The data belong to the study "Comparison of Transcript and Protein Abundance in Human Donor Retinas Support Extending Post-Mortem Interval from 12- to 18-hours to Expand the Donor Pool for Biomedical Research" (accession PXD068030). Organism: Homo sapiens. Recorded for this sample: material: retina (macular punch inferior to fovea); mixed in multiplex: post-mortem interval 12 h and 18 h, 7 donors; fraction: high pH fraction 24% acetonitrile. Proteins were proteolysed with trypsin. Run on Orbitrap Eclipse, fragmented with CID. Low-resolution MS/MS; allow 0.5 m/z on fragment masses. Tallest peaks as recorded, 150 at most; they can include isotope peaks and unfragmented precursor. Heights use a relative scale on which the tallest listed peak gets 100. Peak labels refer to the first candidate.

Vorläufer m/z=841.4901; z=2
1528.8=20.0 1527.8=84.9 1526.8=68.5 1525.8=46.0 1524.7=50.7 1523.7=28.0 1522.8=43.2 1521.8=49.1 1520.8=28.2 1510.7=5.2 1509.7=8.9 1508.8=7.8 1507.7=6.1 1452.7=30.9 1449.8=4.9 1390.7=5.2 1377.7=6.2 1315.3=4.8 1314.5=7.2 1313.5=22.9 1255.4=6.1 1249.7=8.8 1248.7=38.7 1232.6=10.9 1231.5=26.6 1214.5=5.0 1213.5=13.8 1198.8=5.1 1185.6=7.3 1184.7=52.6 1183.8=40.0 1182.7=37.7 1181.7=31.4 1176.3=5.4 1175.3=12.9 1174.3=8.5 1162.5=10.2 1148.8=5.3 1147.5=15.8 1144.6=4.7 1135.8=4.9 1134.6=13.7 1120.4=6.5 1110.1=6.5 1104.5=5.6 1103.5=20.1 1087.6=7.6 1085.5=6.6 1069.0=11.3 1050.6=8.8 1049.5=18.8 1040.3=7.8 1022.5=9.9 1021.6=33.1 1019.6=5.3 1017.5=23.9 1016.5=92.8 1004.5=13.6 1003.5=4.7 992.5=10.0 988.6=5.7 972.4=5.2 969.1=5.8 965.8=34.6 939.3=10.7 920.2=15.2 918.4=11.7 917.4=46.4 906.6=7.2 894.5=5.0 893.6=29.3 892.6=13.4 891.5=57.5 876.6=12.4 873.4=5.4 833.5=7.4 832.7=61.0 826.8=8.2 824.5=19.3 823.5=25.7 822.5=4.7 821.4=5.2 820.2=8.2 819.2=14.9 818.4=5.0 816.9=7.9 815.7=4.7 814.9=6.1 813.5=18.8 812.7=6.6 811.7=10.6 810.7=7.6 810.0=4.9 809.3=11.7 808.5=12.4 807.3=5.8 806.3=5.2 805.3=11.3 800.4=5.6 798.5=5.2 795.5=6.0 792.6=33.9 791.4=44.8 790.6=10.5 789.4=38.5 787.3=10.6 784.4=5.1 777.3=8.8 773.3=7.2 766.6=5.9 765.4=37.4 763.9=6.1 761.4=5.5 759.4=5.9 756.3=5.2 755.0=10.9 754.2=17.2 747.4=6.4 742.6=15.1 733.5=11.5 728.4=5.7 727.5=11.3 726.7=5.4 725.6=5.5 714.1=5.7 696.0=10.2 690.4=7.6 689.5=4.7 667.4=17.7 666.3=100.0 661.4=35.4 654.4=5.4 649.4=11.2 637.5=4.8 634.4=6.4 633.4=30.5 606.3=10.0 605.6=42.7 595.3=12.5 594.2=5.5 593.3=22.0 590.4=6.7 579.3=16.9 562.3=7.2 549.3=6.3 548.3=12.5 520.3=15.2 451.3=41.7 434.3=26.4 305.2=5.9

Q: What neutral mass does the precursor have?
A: The calculation (m/z − 1.00728) × 2 returns 1680.966 Da.

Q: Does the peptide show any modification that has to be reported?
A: Yes. What should be reported: a TMTpro tag on the N-terminus and a TMTpro tag on K9.

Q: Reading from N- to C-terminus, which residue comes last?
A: K, lysine.

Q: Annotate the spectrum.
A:
y1 +K(+304.21) 451.3
y2 +Q 579.3
y3 +S 666.3
y4 +V 765.4
y5 +Q 893.6
y6 +Q 1021.6
y7 +I 1134.6
y8 +N 1248.7
b1 +(+304.21)-E 434.3
b2 +N 548.3
b3 +I 661.4
b4 +Q 789.4
b5 +Q 917.4
b6 +V 1016.5
b7 +S 1103.5
y2-NH3 562.3
y3-NH3 649.4
y4-H2O 747.4
y6-H2O 1003.5
y6-NH3 1004.5
b7-H2O 1085.5
b8-H2O 1213.5
a2 520.3
a3 633.4
a4 761.4
a6 988.6
prec-H2O++ 832.7
y3 isotope 667.4
y4 isotope 766.6
b4 isotope 790.6
y5 isotope 894.5
b5 isotope 918.4
b6 isotope 1017.5
y6 isotope 1022.5
b7 isotope 1104.5
b8-H2O isotope 1214.5
y8 isotope 1249.7

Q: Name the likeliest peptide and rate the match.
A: (+304.21)-ENIQQVSQK(+304.21)
Conf.: 0.99

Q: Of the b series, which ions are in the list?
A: b1, b2, b3, b4, b5, b6 and b7.

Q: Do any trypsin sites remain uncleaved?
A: Count: 0.